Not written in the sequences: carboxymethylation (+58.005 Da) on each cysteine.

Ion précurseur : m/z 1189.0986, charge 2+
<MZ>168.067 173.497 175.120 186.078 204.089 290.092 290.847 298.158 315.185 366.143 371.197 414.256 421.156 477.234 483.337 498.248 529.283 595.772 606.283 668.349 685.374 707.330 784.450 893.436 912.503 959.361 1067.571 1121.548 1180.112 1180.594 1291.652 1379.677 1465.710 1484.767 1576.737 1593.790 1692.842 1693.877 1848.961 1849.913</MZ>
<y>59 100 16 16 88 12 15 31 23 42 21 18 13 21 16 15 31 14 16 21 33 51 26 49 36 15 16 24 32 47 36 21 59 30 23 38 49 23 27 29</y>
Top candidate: WKVDGVVQSSGILDSVTEQDSK
Match probability: 0.99
Mods: none
Formula: C102H165N27O38
Calculated mass: 2376.1809 Da
Precursor mass error: +0.7 ppm
Explained intensity: 59%
Bond coverage: 12 of 21
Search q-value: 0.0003
Neutral mass: 2376.183 Da
Stretches of unproven order: W1-K2, G5-V6, G11-I12, L13-D14, S15-V16, Q19-K22
Fragment assignments: 1465.710 [y14] | 707.330 [y6] | 1692.842 [y16] | 893.436 [y8] | 1180.594 [precursor-NH3++] | 1593.790 [y15] | 1291.652 [y12] | 912.503 [b8] | 685.374 [b6] | 1180.112 [precursor-H2O++] | 529.283 [b4] | 298.158 [b2-NH3] | 1484.767 [b14] | 1848.961 [y18] | 784.450 [b7] | 1121.548 [y10] | 1576.737 [y15-NH3] | 315.185 [b2] | 477.234 [y4] | 371.197 [int(VDGV)] | 668.349 [b6-NH3] | 414.256 [b3] | 606.283 [y5]

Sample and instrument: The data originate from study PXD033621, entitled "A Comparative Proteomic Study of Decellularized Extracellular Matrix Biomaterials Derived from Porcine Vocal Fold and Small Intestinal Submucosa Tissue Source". The origin of the sample is Sus scrofa. Recorded for this sample: material: small intestinal submucosa; treatment: decellularized (commercial). The sample was digested using trypsin. MS/MS acquired on Orbitrap Fusion.